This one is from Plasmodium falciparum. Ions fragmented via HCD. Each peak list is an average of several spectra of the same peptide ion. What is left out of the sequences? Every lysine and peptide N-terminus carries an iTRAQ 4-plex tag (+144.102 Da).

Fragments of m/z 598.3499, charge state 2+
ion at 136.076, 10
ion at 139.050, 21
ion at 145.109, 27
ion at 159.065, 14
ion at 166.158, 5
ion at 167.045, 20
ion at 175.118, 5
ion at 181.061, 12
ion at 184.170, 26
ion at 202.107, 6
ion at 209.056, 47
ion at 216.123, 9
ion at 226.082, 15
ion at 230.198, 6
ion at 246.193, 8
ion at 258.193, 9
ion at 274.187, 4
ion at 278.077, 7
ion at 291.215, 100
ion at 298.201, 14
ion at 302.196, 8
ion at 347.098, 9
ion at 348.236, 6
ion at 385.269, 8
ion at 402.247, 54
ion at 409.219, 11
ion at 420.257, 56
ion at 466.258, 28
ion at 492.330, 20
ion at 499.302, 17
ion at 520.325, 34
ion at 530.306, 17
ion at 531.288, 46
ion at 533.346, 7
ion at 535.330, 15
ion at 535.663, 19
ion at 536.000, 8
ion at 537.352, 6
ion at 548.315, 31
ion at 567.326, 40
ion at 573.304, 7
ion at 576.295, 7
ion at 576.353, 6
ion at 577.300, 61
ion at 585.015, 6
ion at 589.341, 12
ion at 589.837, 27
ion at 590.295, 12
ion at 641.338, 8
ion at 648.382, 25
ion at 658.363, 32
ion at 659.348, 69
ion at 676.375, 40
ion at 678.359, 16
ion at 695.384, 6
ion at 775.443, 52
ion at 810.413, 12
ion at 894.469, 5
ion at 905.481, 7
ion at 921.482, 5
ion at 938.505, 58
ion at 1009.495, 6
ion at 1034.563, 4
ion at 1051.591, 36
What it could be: {"LYVQQEK": "confident"}
Modified residues: only the fixed ones; Formula: C49[13C]6H90N12[15N]2O15; Calculated mass: 1194.6852 Da; Explained intensity: 56%
Assignments: y1 291.215; y2 420.257; y3 548.315; y4 676.375; y5 775.443; y6 938.505; b1 258.193; b3 520.325; b4 648.382; b6 905.481; y1-NH3 274.187; y2-H2O 402.247; y3-H2O 530.306; y3-NH3 531.288; y4-H2O 658.363; y4-NH3 659.348; y6-NH3 921.482; a1 230.198; a3 492.330; precursor-H2O++ 589.341; precursor-NH3++ 589.837; Imm-Y 136.076; cleaved tag 145.109